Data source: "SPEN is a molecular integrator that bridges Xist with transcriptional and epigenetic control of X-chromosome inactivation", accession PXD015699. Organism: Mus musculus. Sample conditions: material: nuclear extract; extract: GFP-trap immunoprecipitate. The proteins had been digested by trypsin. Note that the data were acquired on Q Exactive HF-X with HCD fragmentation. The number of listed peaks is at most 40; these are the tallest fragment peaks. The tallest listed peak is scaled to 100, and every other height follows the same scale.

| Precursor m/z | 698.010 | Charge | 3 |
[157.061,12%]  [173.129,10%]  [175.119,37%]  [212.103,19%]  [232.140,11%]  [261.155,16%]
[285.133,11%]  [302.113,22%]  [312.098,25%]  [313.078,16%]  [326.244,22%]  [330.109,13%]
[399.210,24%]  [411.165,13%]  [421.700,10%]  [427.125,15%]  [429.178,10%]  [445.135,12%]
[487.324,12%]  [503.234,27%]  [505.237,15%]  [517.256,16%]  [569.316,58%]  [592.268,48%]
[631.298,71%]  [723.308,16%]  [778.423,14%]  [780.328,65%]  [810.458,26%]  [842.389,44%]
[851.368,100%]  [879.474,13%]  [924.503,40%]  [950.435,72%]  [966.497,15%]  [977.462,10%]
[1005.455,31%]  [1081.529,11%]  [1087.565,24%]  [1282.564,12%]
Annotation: 175.119 y1+ +R, 399.210 y3+ +SH, 569.316 y5+ +GI, 810.458 y7+ +LQ, 924.503 y8+ +N, 1087.565 y9+ +Y, 517.256 b4+, 631.298 b5+ +N, 842.389 b7+ +PN, 421.700 b7++, 1005.455 b8+ +Y, 503.234 b8++, 1282.564 b10+ +YN, 977.462 a8+, 212.103 int(NP)
First choice: RMTQNPNYYNLQGISHR
Match confidence: 0.99
Modifications: none
Molecular formula: C89H138N30O27S
Calculated mass: 2091.0068 Da
Share of listed intensity explained: 43%
Backbone bonds with an ion: 9 of 16
Protein: U5 small nuclear ribonucleoprotein 200 kDa helicase (Snrnp200, Q6P4T2)
Precursor neutral mass: 2091.008 Da
Order not shown by the fragments: R1-Q4, P6-N7, L11-Q12, G13-I14, S15-H16